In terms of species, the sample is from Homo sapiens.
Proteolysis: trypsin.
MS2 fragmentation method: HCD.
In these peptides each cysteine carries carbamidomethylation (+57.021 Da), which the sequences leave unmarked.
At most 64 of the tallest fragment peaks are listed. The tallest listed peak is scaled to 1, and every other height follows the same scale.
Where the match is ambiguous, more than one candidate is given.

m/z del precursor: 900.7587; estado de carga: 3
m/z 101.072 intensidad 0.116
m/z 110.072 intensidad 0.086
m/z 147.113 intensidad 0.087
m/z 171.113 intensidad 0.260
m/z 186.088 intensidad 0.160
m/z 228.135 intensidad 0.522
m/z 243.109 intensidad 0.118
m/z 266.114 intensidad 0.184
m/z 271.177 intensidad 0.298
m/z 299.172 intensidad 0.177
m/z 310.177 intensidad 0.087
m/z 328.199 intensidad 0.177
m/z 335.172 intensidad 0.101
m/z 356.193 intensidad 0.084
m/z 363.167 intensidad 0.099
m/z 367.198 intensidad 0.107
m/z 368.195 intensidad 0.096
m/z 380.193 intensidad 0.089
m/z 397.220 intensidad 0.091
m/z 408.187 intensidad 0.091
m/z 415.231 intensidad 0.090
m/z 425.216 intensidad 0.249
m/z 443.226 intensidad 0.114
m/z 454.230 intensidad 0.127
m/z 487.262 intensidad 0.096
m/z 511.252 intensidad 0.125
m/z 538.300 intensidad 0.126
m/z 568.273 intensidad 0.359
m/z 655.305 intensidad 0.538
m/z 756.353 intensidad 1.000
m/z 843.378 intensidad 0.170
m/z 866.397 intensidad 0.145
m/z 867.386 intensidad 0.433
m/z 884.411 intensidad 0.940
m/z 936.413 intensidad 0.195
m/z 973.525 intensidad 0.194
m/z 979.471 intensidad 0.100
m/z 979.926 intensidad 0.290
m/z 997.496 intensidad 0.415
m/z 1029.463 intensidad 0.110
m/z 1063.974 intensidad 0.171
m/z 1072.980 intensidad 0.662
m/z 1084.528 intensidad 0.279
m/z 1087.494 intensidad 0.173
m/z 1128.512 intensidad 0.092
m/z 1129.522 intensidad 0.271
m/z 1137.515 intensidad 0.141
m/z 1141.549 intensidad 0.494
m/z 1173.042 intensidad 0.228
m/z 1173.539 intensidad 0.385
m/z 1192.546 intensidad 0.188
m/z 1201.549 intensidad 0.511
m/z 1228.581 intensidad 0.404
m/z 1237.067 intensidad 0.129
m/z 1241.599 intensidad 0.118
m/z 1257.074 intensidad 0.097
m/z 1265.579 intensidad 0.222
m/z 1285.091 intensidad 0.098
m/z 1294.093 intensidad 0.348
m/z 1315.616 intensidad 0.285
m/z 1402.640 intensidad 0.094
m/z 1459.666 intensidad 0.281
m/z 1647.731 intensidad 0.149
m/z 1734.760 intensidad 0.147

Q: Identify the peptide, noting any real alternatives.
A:
#1 LGGAGSISVSHSGMGSSSGSIQTSGGSGYK (prob. 0.99)

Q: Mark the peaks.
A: 147.113 = y1; 310.177 = y2; 367.198 = y3; 454.230 = y4; 511.252 = y5; 568.273 = y6; 655.305 = y7; 756.353 = y8; 884.411 = y9; 997.496 = y10; 1084.528 = y11; 1141.549 = y12; 1228.581 = y13; 1315.616 = y14; 1402.640 = y15; 1459.666 = y16; 1647.731 = y18; 1734.760 = y19; 936.413 = y20(2+); 979.926 = y21(2+); 1029.463 = y22(2+); 1072.980 = y23(2+); 1129.522 = y24(2+); 1173.042 = y25(2+); 1201.549 = y26(2+); 1237.067 = y27(2+); 1265.579 = y28(2+); 1294.093 = y29(2+); 171.113 = b2; 228.135 = b3; 299.172 = b4; 356.193 = b5; 443.226 = b6; 1241.599 = b14; 866.397 = y9-H2O; 867.386 = y9-NH3; 1063.974 = y23-H2O(2+); 1192.546 = y26-H2O(2+); 1257.074 = y28-NH3(2+); 1285.091 = y29-H2O(2+); 425.216 = b6-H2O; 538.300 = b7-H2O; 843.378 = b20-H2O(2+); 271.177 = a4; 328.199 = a5; 415.231 = a6; 186.088 = internal GGA; 243.109 = internal GGAG; 101.072 = imm Q; 110.072 = imm H; 1173.539 = y25(2+)+i

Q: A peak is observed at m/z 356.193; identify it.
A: The signal at m/z 356.193 is annotated b5: the first 5 residues (LGGAG), charge 1+.

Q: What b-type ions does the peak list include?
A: b2, b3, b4, b5, b6 and b14.